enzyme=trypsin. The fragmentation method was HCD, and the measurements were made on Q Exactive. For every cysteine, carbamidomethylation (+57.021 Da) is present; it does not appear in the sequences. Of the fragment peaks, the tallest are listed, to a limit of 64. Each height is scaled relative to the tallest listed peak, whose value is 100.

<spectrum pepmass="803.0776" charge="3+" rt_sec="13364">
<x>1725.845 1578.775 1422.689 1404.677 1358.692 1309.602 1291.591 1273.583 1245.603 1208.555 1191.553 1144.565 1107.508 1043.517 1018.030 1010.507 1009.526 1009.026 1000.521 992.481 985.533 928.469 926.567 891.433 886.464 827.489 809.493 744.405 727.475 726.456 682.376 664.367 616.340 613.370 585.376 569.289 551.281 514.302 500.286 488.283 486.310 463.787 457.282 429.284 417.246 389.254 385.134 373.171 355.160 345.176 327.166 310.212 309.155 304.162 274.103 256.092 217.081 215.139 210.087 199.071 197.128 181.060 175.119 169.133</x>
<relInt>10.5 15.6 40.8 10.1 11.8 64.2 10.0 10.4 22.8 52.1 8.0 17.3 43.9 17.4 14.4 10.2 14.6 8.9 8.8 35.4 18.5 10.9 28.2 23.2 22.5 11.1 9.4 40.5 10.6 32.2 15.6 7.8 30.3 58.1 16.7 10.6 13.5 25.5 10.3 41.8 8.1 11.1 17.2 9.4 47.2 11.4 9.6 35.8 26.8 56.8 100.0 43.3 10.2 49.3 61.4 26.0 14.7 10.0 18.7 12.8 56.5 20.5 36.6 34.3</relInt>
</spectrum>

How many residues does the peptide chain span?
Number of residues: 22.

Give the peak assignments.
y11 (1309.602) | b3 (274.103) | internal-PVIFGV (613.370) | a4 (345.176) | internal-VP (197.128) | y10 (1208.555) | y2 (304.162) | y3 (417.246) | y9 (1107.508) | internal-PVI (310.212) | y4 (488.283) | y12 (1422.689) | y6 (744.405) | y1 (175.119) | b4 (373.171) | y8 (992.481) | internal-VP-CO (169.133) | y5 (616.340) | b4-H2O (355.160) | b3-H2O (256.092) | internal-PVIFG (514.302) | y7 (891.433) | y11-CH4SO (1245.603) | b9 (886.464) | b10 (985.533) | y10-CH4SO (1144.565) | internal-PVIF (457.282) | b7 (682.376) | y14 (1578.775) | b2 (217.081) | y18-H2O^2 isotope (1009.526) | y18^2 (1018.030) | b6-H2O (551.281) | b2-H2O (199.071) | y12-CH4SO (1358.692) | b6 (569.289) | y15 (1725.845) | y12-H2O (1404.677) | internal-LT (215.139) | y11-H2O (1291.591) | y18-H2O^2 (1009.026) | b7-H2O (664.367)

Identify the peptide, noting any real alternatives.
ESGVPVIFGVLTTDTM(+15.99)QQALER [very high, 99%]

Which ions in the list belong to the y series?
y1, y2, y3, y4, y5, y6, y7, y8, y9, y10, y11, y12, y14, y15 and y18.